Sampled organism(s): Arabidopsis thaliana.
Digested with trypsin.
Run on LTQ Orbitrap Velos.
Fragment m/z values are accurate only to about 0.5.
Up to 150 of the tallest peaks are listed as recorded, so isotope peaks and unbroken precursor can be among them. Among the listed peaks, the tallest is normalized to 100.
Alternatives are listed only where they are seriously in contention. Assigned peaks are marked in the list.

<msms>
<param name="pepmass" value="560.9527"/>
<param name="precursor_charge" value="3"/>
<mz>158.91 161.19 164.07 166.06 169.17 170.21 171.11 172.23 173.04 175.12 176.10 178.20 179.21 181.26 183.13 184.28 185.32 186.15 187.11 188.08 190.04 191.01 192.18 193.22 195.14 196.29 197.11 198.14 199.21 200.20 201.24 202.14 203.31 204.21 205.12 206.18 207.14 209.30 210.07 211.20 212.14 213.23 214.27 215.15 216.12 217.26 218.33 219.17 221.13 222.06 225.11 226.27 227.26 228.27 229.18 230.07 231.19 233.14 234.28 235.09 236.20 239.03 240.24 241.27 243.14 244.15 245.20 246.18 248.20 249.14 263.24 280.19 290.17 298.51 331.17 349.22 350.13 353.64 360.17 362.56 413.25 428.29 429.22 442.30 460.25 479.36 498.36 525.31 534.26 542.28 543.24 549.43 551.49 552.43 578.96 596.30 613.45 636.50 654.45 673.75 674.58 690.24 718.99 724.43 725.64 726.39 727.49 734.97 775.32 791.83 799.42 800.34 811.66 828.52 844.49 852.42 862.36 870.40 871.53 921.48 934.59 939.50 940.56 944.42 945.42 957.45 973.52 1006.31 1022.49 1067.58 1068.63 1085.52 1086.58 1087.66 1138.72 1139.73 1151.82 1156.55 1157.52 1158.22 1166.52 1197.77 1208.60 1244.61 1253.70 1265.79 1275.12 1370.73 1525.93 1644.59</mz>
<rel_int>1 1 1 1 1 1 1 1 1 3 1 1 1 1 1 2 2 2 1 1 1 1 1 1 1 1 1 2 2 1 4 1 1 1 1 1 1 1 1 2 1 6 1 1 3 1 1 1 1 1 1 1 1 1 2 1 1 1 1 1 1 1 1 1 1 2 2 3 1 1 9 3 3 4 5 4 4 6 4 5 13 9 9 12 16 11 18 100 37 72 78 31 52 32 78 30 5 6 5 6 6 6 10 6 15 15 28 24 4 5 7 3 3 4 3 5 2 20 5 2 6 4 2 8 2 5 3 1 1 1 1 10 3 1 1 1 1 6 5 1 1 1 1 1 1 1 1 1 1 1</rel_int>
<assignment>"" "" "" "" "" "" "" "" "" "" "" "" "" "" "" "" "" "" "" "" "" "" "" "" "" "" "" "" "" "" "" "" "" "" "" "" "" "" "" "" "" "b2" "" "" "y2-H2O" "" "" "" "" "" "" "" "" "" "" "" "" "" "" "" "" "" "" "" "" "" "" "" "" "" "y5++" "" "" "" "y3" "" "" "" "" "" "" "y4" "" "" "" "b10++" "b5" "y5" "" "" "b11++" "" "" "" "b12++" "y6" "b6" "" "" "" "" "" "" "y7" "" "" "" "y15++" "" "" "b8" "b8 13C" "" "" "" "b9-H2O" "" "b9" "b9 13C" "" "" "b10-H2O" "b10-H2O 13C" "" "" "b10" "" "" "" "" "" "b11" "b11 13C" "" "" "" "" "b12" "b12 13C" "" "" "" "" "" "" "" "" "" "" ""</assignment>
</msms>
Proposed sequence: IVDGLDGEASQAPPPSK [high, 99%]
Modified residues: none | Elemental formula: C72H117N19O27 | Calculated mass: 1679.8366 Da | Share of listed intensity explained: 47% | Precursor neutral mass: 1679.836 Da